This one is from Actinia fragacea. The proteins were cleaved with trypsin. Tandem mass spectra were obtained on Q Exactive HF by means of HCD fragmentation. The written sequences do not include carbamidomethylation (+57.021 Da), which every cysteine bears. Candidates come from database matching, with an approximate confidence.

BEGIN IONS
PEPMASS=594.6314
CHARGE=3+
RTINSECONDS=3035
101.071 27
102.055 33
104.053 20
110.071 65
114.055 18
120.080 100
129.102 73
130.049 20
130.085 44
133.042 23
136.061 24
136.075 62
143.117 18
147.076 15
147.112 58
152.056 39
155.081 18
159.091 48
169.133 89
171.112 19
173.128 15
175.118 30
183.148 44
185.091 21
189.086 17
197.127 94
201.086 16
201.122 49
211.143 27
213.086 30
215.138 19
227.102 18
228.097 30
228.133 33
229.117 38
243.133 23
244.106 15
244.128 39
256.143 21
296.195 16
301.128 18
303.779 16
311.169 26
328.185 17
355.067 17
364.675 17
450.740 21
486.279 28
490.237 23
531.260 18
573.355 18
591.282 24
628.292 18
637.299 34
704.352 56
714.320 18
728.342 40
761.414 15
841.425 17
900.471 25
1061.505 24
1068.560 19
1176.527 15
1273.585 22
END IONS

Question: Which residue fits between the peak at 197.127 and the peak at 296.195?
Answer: The gap amounts to 99.068; the matching residue is valine (V) at residue mass 99.068.

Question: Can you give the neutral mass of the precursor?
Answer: The m/z less the proton mass (1.00728), all multiplied by 3, is 1780.872 Da.

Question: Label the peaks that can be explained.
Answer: 197.127 = b2 | 169.133 = a2 | 110.071 = imm(H) | 136.075 = imm(Y) | 704.352 = b7-NH3 | 159.091 = imm(W) | 728.342 = y5 | 637.299 = y10++ | 102.055 = imm(E) | 175.118 = y1 | 311.169 = int(VNP) | 1061.505 = y8 | 591.282 = y4 | 490.237 = y3 | 1273.585 = y10 | 531.260 = y8++ | 628.292 = y10-H2O++ | 841.425 = y6 | 364.675 = y5++ | 296.195 = b3 | 1176.527 = y9

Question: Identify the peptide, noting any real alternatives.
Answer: VPVVNPDGYIHTWER
ID confidence: highly likely, 90%

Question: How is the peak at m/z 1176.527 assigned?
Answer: That's y9 at m/z 1176.527, in other words the last 9 residues (DGYIHTWER), charge 1+.

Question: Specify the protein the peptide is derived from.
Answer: Carboxypeptidase B-like (LOC116293345, A0A6P8HJR5, Actinia tenebrosa), residues 213 to 227.